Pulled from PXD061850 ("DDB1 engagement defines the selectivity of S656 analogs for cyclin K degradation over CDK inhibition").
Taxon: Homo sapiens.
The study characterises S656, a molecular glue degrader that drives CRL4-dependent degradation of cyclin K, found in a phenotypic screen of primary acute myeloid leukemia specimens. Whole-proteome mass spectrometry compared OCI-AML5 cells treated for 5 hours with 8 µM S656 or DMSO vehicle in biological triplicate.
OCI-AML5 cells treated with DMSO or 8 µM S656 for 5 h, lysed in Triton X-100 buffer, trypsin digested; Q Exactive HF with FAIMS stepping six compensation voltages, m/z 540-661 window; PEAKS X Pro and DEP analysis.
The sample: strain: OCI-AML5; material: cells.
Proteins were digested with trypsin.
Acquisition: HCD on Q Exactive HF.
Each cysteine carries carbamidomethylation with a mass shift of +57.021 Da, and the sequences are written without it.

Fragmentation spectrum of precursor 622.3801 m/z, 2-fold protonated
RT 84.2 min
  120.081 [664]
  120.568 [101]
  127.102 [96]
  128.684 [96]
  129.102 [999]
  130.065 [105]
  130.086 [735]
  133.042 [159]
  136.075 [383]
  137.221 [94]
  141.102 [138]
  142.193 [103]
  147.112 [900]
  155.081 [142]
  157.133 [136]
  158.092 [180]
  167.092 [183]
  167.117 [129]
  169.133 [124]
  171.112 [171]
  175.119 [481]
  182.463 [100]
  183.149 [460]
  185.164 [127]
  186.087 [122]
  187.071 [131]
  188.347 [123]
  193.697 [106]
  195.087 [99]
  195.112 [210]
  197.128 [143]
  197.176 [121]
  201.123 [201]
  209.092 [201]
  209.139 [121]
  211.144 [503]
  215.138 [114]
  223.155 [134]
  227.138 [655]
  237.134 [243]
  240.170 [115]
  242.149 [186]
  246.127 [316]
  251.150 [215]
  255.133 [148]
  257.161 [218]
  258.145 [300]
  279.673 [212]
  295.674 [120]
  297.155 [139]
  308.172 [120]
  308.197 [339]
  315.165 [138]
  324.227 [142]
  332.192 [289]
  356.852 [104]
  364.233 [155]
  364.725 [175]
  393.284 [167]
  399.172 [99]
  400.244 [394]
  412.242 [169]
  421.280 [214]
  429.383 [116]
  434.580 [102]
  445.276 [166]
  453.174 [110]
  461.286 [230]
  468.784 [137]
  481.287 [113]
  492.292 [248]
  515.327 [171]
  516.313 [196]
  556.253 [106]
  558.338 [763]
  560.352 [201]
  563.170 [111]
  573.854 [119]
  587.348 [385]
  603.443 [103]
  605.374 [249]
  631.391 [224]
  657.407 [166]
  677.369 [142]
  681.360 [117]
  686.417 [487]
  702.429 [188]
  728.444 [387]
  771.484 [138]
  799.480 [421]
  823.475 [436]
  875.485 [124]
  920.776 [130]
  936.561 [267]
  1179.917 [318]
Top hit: PPLLHVAALGQK
Reliability: very high
Not ruled out: nothing close
PTMs: none
Elemental formula: C58H98N16O14
Calculated mass: 1242.7448 Da
Matched intensity: 49%
Backbone bonds with an ion: 10 of 11
Cleavage: one end was not made by the enzyme
Fragment ions:
* 129.102 = y1-H2O+
* 147.112 = y1+
* 558.338 = b5+
* 130.086 = y1-NH3+
* 686.417 = y7+
* 823.475 = y8+
* 799.480 = b8+
* 400.244 = b8++
* 728.444 = b7+
* 587.348 = y6+
* 308.197 = b3+
* 258.145 = y2-NH3+
* 332.192 = y3+
* 936.561 = y9+
* 461.286 = internal-PLLH
* 631.391 = internal-PLLHVA
* 257.161 = y2-H2O+
* 421.280 = b4+
* 195.112 = b2+
* 560.352 = internal-PLLHV
* 516.313 = y5+
* 242.149 = internal-VAA
* 364.725 = b7++
* 412.242 = y8++
* 393.284 = a4+
* 657.407 = b6+
* 445.276 = y4+
* 364.233 = internal-LLH
* 324.227 = internal-PLL
* 771.484 = a8+
* 315.165 = y3-NH3+
* 468.784 = y9++
* 167.117 = a2+
* 308.172 = internal-HVA
* 573.854 = y11++